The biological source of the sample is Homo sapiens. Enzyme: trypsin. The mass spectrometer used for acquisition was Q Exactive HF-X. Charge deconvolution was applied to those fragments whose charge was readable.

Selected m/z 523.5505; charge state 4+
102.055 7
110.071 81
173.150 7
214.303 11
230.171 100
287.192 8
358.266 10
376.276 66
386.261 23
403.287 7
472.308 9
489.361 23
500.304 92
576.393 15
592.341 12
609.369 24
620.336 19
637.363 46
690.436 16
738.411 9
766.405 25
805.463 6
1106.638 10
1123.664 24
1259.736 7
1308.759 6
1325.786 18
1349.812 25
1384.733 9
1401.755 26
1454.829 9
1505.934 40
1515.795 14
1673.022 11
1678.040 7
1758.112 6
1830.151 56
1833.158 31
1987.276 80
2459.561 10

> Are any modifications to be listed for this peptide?
Reportable modification: yes; a TMT 6/10/11-plex tag on the N-terminus, a TMT 6/10/11-plex tag on K6 and a TMT 6/10/11-plex tag on K12.

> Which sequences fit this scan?
1. (+229.16)-GVNHEK(+229.16)YDNSLK(+229.16) (high)

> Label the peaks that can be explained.
230.171,intact tag
500.304,b3
110.071,immonium H
376.276,y1
637.363,b4
1401.755,b8
766.405,b5
1123.664,b6
609.369,a4
386.261,b2
489.361,y2
620.336,b4-NH3
1325.786,y7
690.436,y4
576.393,y3
1515.795,b9
1106.638,b6-NH3
358.266,a2
1454.829,y8
738.411,a5
1384.733,b8-NH3
472.308,a3
287.192,b1
102.055,immonium E
805.463,y5
1308.759,y7-NH3

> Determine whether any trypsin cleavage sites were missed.
1 found, after K6.

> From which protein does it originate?
Glyceraldehyde-3-phosphate dehydrogenase (GAPDH, P04406), residues 134 to 145.

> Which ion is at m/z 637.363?
m/z 637.363 is assigned as b4, that is, the first 4 residues (GVNH), charge 1+.

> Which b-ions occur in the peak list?
b1, b2, b3, b4, b5, b6, b8 and b9.